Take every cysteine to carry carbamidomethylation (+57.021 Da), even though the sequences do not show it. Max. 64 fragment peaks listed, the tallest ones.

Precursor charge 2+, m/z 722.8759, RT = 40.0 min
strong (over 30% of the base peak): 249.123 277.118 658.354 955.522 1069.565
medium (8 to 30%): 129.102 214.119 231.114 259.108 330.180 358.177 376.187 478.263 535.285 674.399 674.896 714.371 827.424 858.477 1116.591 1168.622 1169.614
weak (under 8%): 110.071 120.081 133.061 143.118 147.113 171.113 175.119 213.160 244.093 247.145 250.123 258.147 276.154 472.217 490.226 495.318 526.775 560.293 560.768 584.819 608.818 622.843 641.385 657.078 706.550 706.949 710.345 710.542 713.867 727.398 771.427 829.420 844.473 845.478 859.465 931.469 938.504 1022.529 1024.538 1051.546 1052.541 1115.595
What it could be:
1. EFVNPSLPREEK, probability 99%
Monoisotopic mass: 1443.7358 Da
Cleavages seen: 8 of 11
Protein: Breast cancer type 1 susceptibility protein (BRCA1, P38398)
Residues: 720-731
Protein's organism: Homo sapiens
Precursor neutral mass: 1443.737 Da
Fragment annotation: 120.081 [imm(F)], 129.102 [y1-H2O], 147.113 [y1], 214.119 [VN internal], 247.145 [FV internal], 249.123 [a2], 258.147 [y2-H2O], 259.108 [b2-H2O], 276.154 [y2], 277.118 [b2], 358.177 [b3-H2O], 376.187 [b3], 472.217 [b4-H2O], 478.263 [y8(2+)], 490.226 [b4], 526.775 [y9-NH3(2+)], 535.285 [y9(2+)], 584.819 [y10(2+)], 658.354 [y5], 713.867 [parent-H2O(2+)], 714.371 [parent-NH3(2+)], 771.427 [y6], 858.477 [y7], 938.504 [y8-NH3], 955.522 [y8], 1022.529 [b9-H2O], 1051.546 [y9-H2O], 1052.541 [y9-NH3], 1069.565 [y9], 1168.622 [y10]

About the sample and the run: The sample originates from Homo sapiens. Sample conditions: strain: U2OS; treatment: hydroxyurea; time: 24 h; extract: His10-SUMO-2 conjugate purification (denaturing). Proteins were cut into peptides with trypsin. Acquired with HCD fragmentation.